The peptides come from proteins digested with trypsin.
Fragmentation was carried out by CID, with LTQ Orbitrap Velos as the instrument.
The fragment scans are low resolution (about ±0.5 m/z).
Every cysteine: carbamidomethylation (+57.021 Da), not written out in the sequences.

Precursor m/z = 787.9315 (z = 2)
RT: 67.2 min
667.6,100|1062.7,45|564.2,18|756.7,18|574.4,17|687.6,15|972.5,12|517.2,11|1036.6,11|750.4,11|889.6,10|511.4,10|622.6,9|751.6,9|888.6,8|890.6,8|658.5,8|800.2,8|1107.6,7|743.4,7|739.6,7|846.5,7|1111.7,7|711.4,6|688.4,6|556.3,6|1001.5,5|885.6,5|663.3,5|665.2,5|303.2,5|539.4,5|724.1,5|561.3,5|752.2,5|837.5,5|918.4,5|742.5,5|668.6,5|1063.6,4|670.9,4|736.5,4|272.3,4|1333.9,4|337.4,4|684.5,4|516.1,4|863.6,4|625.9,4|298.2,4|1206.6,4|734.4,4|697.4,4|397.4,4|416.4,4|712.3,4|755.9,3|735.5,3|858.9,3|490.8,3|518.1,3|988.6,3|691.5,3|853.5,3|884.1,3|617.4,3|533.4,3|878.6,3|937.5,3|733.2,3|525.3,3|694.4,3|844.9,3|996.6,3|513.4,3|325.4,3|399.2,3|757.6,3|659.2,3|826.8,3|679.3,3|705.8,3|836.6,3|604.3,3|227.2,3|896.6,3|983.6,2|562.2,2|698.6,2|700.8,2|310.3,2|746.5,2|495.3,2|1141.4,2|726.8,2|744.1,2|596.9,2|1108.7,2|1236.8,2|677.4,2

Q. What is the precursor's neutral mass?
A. Neutral mass: 1573.848 Da; formula: (m/z − 1.00728) × 2.

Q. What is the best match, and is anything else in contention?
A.
  AGIPEAFTTLGTIQR: 0.99

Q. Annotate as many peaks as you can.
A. {"y(2)": 303.2, "y(3)": 416.4, "y(4)": 517.2, "y(5)": 574.4, "y(6)": 687.6, "y(8)": 889.6, "y(9)": 1036.6, "y(10)": 1107.6, "y(11)": 1236.8, "y(12)": 1333.9, "y(12) 2+": 667.6, "b(6)": 539.4, "b(9)": 888.6, "b(10)": 1001.5, "b(10)-H2O": 983.6, "a(6)": 511.4, "y(4) 13C": 518.1, "y(10) 13C": 1108.7}

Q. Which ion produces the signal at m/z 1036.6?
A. Ion: y(9). m/z: 1036.6. Corresponds to the last 9 residues (FTTLGTIQR), charge 1+.

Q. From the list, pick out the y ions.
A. y2, y3, y4, y5, y6, y8, y9, y10, y11 and y12.

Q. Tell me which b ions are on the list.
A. b6, b9 and b10.